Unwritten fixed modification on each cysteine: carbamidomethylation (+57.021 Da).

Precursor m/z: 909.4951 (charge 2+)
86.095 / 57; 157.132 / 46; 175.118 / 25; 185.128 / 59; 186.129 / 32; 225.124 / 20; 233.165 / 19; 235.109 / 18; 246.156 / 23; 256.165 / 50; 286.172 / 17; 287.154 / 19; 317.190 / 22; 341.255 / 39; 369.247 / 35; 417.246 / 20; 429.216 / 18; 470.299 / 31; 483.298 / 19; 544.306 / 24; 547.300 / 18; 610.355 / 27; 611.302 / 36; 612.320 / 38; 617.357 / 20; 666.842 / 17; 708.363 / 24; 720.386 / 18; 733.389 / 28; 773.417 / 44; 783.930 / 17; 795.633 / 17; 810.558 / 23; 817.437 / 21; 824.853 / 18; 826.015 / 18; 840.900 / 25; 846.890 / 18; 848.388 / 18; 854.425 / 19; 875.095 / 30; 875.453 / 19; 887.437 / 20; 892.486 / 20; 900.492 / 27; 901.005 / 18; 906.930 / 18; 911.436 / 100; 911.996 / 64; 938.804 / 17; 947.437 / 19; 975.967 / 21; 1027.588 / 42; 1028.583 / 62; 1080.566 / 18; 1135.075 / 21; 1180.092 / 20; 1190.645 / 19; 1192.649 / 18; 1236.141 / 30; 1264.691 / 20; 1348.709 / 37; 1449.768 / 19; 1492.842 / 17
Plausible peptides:
1) LAAITGTYPELASLLER - 99%
Precursor mass error: -9.8 ppm; Share of listed intensity explained: 36%; Cleavages seen: 9 of 16; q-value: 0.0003; Source protein: DNA mismatch repair protein MutS (mutS, A0A7L9GMU0); Protein positions: 392-408; Neutral mass: 1816.976 Da; Residues the ladder does not order: L1-A2, G6-T7, P9-A12, S13-L14, L15-E16
Interpreted peaks:
185.128: b2
86.095: L/I immonium
256.165: b3
157.132: a2
773.417: b8-18
1027.588: y9
341.255: a4
1348.709: y12
369.247: b4
470.299: b5
900.492: p-18^2
610.355: b7-18
175.118: y1
817.437: y15^2
417.246: y3
617.357: y5
1190.645: y10
1449.768: y13
901.005: p-17^2

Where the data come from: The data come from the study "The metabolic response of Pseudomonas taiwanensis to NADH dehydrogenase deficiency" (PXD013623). Source species: Pseudomonas taiwanensis. The study tests whether the three respiratory-chain NADH dehydrogenases of the obligate aerobe Pseudomonas taiwanensis are essential, and how knocking out their genes affects physiology and metabolism. Proteomes of wild type and knockout strains were sampled at early, mid and late exponential growth. Experimental condition: strain: VLB120; material: cells. Digestion of the proteins employed trypsin. The spectra were recorded on 6550 iFunnel Q-TOF LC/MS.